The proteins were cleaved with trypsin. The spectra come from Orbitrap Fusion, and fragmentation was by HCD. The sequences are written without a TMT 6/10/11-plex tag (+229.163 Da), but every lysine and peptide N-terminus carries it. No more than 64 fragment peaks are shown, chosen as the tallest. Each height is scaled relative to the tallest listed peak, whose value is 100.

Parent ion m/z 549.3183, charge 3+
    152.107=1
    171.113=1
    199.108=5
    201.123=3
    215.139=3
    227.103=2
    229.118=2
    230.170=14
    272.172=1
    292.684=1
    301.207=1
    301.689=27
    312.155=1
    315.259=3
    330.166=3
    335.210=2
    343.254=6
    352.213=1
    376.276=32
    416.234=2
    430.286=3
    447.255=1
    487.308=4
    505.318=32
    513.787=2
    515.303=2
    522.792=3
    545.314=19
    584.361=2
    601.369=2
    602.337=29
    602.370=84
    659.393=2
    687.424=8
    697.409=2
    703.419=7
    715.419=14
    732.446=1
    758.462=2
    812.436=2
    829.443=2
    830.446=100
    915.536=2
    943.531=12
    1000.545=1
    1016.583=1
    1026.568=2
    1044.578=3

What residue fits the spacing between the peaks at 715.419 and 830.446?
That is a gap of 115.027, so it matches aspartate (D) (residue mass 115.027).

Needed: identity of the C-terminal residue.
Lysine [K].

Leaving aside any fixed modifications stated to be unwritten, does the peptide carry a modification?
No, none.

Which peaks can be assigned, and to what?
171.113 [int. GL], 199.108 [int. TP], 201.123 [int. LD-CO], 215.139 [int. LT], 227.103 [int. PE], 229.118 [int. LD], 230.170 [intact tag], 292.684 [y3-H2O^2], 301.689 [y3^2], 312.155 [int. DLT-H2O], 315.259 [a1], 330.166 [int. DLT], 343.254 [b1], 352.213 [y4^2], 376.276 [y1], 430.286 [b2], 487.308 [y2-H2O], 505.318 [y2], 545.314 [b3], 584.361 [y3-H2O], 602.337 [b4], 602.370 [y3], 687.424 [a5], 697.409 [b5-H2O], 703.419 [y4], 715.419 [b5], 812.436 [b6-H2O], 830.446 [b6], 915.536 [a7], 943.531 [b7], 1016.583 [a8], 1026.568 [b8-H2O], 1044.578 [b8]

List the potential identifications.
1. LSDGLDLTPEK	confident, 99%

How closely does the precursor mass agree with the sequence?
Against the calculated m/z of 549.3186, the error is -0.6 ppm.

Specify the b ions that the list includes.
b1, b2, b3, b4, b5, b6, b7 and b8.

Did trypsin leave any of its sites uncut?
No, none.